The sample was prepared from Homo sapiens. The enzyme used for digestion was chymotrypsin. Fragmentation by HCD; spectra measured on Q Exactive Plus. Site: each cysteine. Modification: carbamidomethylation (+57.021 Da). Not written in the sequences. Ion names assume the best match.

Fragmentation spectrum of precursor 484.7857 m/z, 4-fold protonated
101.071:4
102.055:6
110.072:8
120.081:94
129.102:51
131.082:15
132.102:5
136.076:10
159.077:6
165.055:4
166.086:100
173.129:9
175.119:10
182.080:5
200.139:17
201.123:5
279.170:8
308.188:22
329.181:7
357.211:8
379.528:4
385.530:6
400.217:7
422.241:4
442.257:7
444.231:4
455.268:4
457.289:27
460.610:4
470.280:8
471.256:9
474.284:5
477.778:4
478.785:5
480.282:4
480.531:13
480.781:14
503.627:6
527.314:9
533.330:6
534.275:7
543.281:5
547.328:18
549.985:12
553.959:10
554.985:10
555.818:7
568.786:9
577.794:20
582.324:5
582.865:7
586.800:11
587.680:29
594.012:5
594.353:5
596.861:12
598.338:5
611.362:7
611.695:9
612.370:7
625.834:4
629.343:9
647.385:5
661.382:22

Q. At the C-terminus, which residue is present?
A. Arginine, R.

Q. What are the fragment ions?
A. 175.119 y1 +R, 308.188 y5++, 422.241 y7++ +VE, 478.785 y8++ +L, 527.314 y9++ +P, 555.818 y10++ +G, 612.370 y11++ +L, 460.610 y12+++ +R, 503.627 y13+++ +E, 159.077 b2 +SA, 442.257 b8++, 547.328 b10++ +PL, 596.861 b11++ +V, 661.382 b12++ +E, 554.985 b15+++ +QGR, 470.280 y4-NH3, 598.338 y5-NH3, 131.082 a2, 480.282 p-H2O++++, 480.531 p-NH3++++, 101.071 imm. Q, 102.055 imm. E, 480.781 p-NH3++++ 13C

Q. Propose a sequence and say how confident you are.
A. SAIRERLGPLVEQGRVR
Match probability: 99%

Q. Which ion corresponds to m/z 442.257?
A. At m/z 442.257: b8++, corresponding to the first 8 residues (SAIRERLG), charge 2+.

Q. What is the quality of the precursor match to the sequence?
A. Referenced to the computed m/z of 484.7854, the error is +0.6 ppm.